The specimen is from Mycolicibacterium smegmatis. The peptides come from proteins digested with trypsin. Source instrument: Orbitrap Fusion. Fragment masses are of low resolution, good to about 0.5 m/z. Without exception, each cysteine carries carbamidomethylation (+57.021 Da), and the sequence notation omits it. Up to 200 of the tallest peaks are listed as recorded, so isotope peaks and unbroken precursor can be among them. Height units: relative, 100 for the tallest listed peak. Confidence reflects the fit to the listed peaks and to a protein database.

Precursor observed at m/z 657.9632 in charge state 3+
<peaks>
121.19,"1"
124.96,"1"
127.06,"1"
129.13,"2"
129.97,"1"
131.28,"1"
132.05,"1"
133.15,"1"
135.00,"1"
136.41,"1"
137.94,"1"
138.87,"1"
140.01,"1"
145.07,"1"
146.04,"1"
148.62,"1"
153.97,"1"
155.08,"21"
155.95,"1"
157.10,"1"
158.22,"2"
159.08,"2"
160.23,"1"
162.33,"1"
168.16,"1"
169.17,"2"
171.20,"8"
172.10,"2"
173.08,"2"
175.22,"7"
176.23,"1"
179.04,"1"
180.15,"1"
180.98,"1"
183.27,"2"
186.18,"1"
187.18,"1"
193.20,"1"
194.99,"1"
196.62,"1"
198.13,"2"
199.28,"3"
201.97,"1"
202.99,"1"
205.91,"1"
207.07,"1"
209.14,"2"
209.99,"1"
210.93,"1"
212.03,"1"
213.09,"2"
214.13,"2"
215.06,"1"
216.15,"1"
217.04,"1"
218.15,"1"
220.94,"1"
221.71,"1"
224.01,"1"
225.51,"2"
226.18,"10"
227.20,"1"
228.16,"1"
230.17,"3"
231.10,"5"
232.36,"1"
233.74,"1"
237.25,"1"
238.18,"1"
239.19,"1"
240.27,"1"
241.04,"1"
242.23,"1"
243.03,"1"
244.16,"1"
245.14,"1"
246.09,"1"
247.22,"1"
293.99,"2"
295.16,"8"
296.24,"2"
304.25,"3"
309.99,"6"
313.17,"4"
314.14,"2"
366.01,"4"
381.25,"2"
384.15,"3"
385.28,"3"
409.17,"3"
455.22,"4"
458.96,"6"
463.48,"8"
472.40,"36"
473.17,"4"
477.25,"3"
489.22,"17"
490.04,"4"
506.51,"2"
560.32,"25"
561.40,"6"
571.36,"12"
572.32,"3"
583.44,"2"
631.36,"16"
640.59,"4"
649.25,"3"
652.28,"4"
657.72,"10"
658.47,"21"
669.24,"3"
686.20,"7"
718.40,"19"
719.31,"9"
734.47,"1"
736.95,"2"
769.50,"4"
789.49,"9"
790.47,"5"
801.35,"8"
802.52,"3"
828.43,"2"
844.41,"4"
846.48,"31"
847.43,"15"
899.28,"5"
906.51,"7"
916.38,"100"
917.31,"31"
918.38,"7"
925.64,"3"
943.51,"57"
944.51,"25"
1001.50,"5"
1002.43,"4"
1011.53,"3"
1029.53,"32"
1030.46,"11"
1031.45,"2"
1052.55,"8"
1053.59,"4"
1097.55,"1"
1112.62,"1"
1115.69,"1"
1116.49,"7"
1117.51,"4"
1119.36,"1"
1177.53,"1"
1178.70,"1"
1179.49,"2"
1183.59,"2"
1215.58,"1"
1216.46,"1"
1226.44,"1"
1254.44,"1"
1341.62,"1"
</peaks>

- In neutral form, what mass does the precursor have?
  It is 1970.868 Da, since (m/z − 1.00728) × 3 gives that value.

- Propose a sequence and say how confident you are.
  1. RGGGGGEDDDLPGASAAGQER: very high

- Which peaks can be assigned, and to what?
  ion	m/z
y1	175.22
y2	304.25
y4	489.22
y5	560.32
y6	631.36
y7	718.40
y8	789.49
y9	846.48
y10	943.51
y10++	472.40
b5	385.28
b7	571.36
b8	686.20
b9	801.35
b10	916.38
b10++	458.96
b11	1029.53
y10-H2O++	463.48
b8-NH3	669.24
b11-H2O	1011.53
y4 isotope	490.04
y5 isotope	561.40
b7 isotope	572.32
y7 isotope	719.31
y8 isotope	790.47
b9 isotope	802.52
y9 isotope	847.43
b10 isotope	917.31
y10 isotope	944.51
b11 isotope	1030.46